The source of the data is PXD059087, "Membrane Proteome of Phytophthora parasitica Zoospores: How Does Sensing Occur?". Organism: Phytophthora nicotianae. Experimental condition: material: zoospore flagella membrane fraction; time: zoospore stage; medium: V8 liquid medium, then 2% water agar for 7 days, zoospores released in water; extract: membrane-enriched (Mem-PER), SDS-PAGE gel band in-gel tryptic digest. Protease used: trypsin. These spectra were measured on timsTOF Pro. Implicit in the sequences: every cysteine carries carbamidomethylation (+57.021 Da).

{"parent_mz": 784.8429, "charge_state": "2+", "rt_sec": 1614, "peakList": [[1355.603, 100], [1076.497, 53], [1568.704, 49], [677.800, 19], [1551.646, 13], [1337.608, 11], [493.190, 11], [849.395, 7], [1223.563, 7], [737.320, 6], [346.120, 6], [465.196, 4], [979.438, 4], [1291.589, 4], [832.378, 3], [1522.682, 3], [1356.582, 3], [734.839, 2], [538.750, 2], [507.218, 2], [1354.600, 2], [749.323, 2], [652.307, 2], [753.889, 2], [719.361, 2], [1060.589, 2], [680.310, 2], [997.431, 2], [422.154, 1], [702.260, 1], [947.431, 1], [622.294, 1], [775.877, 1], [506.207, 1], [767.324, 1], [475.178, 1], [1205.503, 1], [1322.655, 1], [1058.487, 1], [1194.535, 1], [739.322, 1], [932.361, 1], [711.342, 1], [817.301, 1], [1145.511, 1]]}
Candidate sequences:
  ACNFPEIDCSDIK | high, 99%
PTMs: only the fixed ones; Precursor error: +4.2 ppm; Cleavages seen: 7 of 12; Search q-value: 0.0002; Measured neutral mass: 1567.671 Da; Peptide ends: one end was not made by the enzyme
Peak labels: 1076.50 [y9], 1337.61 [y11], 493.19 [b4], 1223.56 [y10], 737.32 [y6], 346.12 [b3], 465.20 [a4], 979.44 [y8], 832.38 [b7], 538.75 [y9++], 749.32 [y12++], 422.15 [internal CNF], 702.26 [b6-NH3], 622.29 [y5], 475.18 [b4-H2O], 1058.49 [y9-H2O]